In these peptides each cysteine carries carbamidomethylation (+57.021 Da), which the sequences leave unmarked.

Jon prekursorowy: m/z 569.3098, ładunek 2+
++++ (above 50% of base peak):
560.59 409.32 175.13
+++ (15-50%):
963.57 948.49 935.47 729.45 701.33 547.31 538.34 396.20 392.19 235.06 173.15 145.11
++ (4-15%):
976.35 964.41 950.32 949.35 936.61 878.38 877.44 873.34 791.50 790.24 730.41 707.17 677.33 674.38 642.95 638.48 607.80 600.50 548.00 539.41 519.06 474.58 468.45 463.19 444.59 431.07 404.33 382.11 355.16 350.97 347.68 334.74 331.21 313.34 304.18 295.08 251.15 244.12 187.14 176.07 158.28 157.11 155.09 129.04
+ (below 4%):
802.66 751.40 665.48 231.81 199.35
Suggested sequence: TAASLREPHR [confident, 99%]
Elemental formula: C47H80N18O15
Monoisotopic mass: 1136.6051 Da
Error: -0.0 ppm
Species: Mycolicibacterium smegmatis
Measured neutral mass: 1136.605 Da
Order taken from the database: L5-R6, P8-H9
Interpreted peaks: 175.13 y1 | 560.59 precursor-H2O 2+ | 409.32 y3 | 963.57 b9 | 729.45 b7 | 173.15 b2 | 948.49 y8-NH3 | 145.11 a2 | 538.34 y4 | 392.19 y3-NH3 | 313.34 b4-H2O | 730.41 b7 isotope | 964.41 b9 isotope | 404.33 y6 2+ | 600.50 b6 | 539.41 y4 isotope | 519.06 y9 2+ | 949.35 y8-NH3 isotope | 157.11 y1-H2O | 877.44 y7-NH3 | 155.09 b2-H2O | 244.12 b3 | 677.33 y5-NH3 | 331.21 b4

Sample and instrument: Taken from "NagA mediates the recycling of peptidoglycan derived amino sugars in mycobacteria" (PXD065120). The material is from Mycolicibacterium smegmatis. Conditions of this sample: material: whole cells; medium: Middlebrook 7H9; time: mid-exponential phase (OD600 0.8); genotype: nagA deletion mutant. The sample was digested using trypsin. Measured on Orbitrap Fusion. Fragment tolerance: 0.5 m/z.